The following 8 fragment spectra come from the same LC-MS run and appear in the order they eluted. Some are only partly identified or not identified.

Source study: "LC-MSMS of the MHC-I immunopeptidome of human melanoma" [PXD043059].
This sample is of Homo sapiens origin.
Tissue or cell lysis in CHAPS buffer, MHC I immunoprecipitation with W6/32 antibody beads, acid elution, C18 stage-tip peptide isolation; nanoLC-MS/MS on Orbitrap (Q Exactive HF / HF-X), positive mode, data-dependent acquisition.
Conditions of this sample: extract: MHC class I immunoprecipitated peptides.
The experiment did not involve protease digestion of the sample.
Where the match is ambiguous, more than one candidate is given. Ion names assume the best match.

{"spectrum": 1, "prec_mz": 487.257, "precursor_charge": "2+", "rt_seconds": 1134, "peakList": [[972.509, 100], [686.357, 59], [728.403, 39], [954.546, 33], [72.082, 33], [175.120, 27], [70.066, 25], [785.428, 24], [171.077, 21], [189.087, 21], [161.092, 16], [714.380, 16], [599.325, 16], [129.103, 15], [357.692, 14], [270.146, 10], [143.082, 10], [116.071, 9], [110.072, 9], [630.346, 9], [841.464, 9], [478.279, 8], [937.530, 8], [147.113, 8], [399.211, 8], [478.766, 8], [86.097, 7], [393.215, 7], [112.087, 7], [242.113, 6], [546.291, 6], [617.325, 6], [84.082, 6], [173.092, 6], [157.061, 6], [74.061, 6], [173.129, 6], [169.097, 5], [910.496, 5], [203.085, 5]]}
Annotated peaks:
y(6): 686.357
imm(V): 72.082
y(1): 175.120
y(7): 785.428
b(2)-H2O: 171.077
b(2): 189.087
a(2): 161.092
y(5): 599.325
b(3)-H2O: 270.146
imm(H): 110.072
y(3): 399.211
imm(L/I): 86.097
y(7)++: 393.215
imm(R-NH3): 112.087
imm(T): 74.061
Top hit: STVSSLHSR [99%]

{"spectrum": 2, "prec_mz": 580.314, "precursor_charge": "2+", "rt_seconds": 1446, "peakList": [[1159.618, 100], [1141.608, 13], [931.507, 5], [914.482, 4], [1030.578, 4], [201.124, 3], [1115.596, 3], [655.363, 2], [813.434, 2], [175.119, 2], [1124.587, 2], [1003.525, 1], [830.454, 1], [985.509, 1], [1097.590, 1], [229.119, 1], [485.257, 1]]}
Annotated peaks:
p: 1159.618
y(9): 931.507
y(9)-NH3: 914.482
y(10): 1030.578
a(2): 201.124
y(6)-NH3: 655.363
y(8)-NH3: 813.434
y(1): 175.119
y(8): 830.454
b(10): 985.509
b(2): 229.119
y(4)-NH3: 485.257
Top hit: EVTGTGLGRNR [90%]

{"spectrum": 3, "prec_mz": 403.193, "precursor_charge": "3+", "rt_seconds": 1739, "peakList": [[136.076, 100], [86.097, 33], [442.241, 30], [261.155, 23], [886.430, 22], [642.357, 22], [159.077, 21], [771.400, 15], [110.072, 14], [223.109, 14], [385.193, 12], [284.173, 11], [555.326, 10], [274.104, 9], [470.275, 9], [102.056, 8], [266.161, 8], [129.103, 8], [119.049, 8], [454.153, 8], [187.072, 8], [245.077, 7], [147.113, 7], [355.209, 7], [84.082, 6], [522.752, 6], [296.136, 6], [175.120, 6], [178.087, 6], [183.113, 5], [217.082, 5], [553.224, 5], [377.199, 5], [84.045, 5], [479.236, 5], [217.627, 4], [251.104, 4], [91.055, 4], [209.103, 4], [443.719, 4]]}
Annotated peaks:
imm(Y): 136.076
imm(L/I): 86.097
y(4): 442.241
y(8): 886.430
y(6): 642.357
int SA: 159.077
y(7): 771.400
imm(H): 110.072
a(2): 223.109
y(2): 284.173
y(5): 555.326
int SAD: 274.104
imm(E): 102.056
y(2)-H2O: 266.161
y(1)-H2O: 129.103
int AD: 187.072
int DE: 245.077
y(1): 147.113
y(3): 355.209
imm(K-NH3): 84.082
y(10)++: 522.752
int SAH: 296.136
int ES: 217.082
y(7)-H2O++: 377.199
imm(E-H2O): 84.045
y(9)++: 479.236
b(2): 251.104
int AH: 209.103
y(8)++: 443.719
Top hit: YSADESLSAHK [99%]

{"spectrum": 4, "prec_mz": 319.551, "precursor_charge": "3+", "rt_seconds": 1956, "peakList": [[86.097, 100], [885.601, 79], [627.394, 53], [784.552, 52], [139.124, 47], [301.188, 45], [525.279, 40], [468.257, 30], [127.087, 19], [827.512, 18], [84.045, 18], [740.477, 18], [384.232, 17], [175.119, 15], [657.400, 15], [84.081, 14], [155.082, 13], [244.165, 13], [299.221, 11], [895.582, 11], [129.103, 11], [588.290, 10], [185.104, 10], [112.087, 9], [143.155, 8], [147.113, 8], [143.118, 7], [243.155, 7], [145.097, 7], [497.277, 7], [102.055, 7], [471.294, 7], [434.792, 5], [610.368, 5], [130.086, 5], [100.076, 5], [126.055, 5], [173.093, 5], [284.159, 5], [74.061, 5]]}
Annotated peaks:
imm(L/I): 86.097
y(7): 885.601
y(6): 784.552
y(1): 175.119
imm(K-NH3): 84.081
b(2)-H2O: 155.082
imm(R-NH3): 112.087
a(2): 145.097
y(7)-NH3++: 434.792
b(2): 173.093
imm(T): 74.061
Top hit: ATLRLVKR [70%]; or ATIKVIRR [5%]; or another sequence or form [25%]
More than one peptide fits the precursor and some of the fragments.
Likely interfering peptide: ESIRGIGPK [z=3] - y(1) 147.113, y(2) 244.165, y(3) 301.188, y(5) 471.294, y(6) 627.394, y(7) 740.477, y(8) 827.512

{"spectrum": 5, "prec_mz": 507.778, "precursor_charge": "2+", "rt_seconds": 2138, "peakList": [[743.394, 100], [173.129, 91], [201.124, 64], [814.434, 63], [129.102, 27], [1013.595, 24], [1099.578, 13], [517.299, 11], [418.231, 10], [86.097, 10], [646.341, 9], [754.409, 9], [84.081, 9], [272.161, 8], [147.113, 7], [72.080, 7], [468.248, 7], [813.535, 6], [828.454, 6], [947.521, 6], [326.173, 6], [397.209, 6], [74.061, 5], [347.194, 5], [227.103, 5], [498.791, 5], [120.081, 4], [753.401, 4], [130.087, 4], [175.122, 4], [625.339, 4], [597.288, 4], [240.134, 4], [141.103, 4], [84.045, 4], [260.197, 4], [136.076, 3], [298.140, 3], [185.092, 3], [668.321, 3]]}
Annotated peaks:
y(7): 743.394
a(2): 173.129
b(2): 201.124
y(8): 814.434
y(1)-H2O: 129.102
y(5): 517.299
y(4): 418.231
y(6): 646.341
imm(K-NH3): 84.081
b(3): 272.161
y(1): 147.113
imm(V): 72.080
int PEVAA: 468.248
int PEV: 326.173
int VAPE: 397.209
a(1): 74.061
y(3): 347.194
int PE: 227.103
y(1)-NH3: 130.087
int PEVAAE: 597.288
imm(E-H2O): 84.045
int APE: 298.140
Top hit: TVAPEVAAEK [99%]

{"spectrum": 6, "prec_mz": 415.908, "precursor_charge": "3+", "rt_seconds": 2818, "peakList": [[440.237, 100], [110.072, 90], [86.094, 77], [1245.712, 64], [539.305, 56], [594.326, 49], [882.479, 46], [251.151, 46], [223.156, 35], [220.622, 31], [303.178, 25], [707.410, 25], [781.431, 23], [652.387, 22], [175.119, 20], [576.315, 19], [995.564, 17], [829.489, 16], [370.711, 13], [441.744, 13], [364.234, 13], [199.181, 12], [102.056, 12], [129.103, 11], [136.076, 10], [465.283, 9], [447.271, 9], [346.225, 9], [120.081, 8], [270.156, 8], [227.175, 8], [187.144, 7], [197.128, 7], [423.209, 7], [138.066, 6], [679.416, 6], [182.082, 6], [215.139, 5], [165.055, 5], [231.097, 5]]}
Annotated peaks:
y(3): 440.237
imm(H): 110.072
imm(L/I): 86.094
p: 1245.712
y(4): 539.305
b(5): 594.326
y(7): 882.479
b(2): 251.151
a(2): 223.156
y(3)++: 220.622
y(2): 303.178
b(6): 707.410
y(6): 781.431
y(5): 652.387
y(1): 175.119
b(5)-H2O: 576.315
y(8): 995.564
y(7)++: 441.744
b(3): 364.234
int LI-CO: 199.181
imm(E): 102.056
b(4): 465.283
b(4)-H2O: 447.271
b(3)-H2O: 346.225
y(4)++: 270.156
int LI: 227.175
int IT-CO: 187.144
int IT-H2O: 197.128
y(3)-NH3: 423.209
a(6): 679.416
int IT: 215.139
int TE: 231.097
Top hit: HLITELVHQR [99%]

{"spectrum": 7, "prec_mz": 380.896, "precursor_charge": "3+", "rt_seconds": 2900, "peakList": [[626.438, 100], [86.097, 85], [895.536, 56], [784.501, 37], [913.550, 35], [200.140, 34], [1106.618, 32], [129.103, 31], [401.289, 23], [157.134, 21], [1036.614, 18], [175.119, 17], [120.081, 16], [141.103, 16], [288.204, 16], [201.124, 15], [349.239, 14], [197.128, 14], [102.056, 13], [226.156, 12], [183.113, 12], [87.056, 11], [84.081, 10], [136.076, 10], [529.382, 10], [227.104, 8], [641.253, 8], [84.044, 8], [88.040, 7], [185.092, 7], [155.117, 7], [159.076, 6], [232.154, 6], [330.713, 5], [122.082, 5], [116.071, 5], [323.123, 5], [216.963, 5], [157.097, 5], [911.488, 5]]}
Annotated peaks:
y(5): 626.438
imm(L/I): 86.097
y(8)-H2O: 895.536
y(7): 784.501
y(8): 913.550
a(2): 200.140
y(3): 401.289
y(1): 175.119
y(2): 288.204
y(6)++: 349.239
imm(E): 102.056
int PK: 226.156
a(1): 87.056
imm(K-NH3): 84.081
y(4): 529.382
imm(E-H2O): 84.044
int SA: 159.076
Top hit: NLESAPKILR [99%]

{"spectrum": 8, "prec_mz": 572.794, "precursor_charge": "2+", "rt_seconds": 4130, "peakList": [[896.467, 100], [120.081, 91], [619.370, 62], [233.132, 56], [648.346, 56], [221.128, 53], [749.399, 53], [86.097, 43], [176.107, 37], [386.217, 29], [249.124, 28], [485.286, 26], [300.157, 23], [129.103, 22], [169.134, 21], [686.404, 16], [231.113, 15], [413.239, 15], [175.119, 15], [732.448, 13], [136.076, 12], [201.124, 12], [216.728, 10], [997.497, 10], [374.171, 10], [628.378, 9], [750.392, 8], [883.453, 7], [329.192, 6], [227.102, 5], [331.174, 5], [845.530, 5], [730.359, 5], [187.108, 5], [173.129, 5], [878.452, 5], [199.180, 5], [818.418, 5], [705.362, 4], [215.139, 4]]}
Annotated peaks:
y(8): 896.467
imm(F): 120.081
y(6): 648.346
a(2): 221.128
y(7): 749.399
y(4): 386.217
b(2): 249.124
y(5): 485.286
b(2)-H2O: 231.113
y(1): 175.119
imm(Y): 136.076
y(9): 997.497
y(3): 329.192
y(8)-H2O: 878.452
Top hit: FTFTYVGGPR [99%]